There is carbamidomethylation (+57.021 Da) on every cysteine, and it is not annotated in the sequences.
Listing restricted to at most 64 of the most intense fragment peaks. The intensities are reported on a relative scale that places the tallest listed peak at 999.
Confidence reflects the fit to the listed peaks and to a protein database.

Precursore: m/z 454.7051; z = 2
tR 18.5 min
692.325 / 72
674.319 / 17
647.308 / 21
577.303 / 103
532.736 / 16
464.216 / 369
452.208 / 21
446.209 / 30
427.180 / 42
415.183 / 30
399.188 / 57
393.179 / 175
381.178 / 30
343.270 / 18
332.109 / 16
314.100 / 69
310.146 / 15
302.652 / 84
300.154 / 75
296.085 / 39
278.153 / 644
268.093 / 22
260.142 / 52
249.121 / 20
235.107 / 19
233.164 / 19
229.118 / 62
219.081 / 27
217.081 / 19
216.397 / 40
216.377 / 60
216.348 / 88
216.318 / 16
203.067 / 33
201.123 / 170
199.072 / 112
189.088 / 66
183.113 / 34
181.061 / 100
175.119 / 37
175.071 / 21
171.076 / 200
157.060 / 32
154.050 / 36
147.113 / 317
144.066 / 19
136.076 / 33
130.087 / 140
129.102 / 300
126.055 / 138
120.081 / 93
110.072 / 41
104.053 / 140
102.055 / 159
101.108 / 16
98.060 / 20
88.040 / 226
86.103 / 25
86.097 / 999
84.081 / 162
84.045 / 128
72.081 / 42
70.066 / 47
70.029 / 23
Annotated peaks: 147.113 (y1+), 278.153 (y2+), 393.179 (y3+), 464.216 (y4+), 577.303 (y5+), 692.325 (y6+), 217.081 (b2+), 332.109 (b3+), 129.102 (y1-H2O+), 130.087 (y1-NH3+), 260.142 (y2-H2O+), 446.209 (y4-H2O+), 674.319 (y6-H2O+), 381.178 (y7-H2O++), 199.072 (b2-H2O+), 314.100 (b3-H2O+), 427.180 (b4-H2O+), 102.055 (a1+), 189.088 (a2+), 175.071 (int(SD-CO)), 201.123 (int(DL-CO)), 203.067 (int(SD)), 229.118 (int(DL)), 300.154 (int(DLA)), 415.183 (int(DLAD)), 84.045 (E-H2O immonium), 84.081 (K-NH3 immonium), 86.097 (L/I immonium), 88.040 (D immonium), 101.108 (K immonium), 104.053 (M immonium)
ID: ESDLADMK
Match probability: 99%
Error: -0.1 ppm | Matched intensity: 76% | Bonds covered: 6 of 7 | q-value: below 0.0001 | Precursor neutral mass: 907.396 Da

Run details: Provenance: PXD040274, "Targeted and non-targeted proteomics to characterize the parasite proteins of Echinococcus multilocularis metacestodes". The sample is from Echinococcus multilocularis. Conditions of this sample: material: metacestode vesicle tissue; method: nanoLC C18, Q Exactive, data-dependent label-free. The proteins were cleaved with trypsin. The fragmentation method was HCD.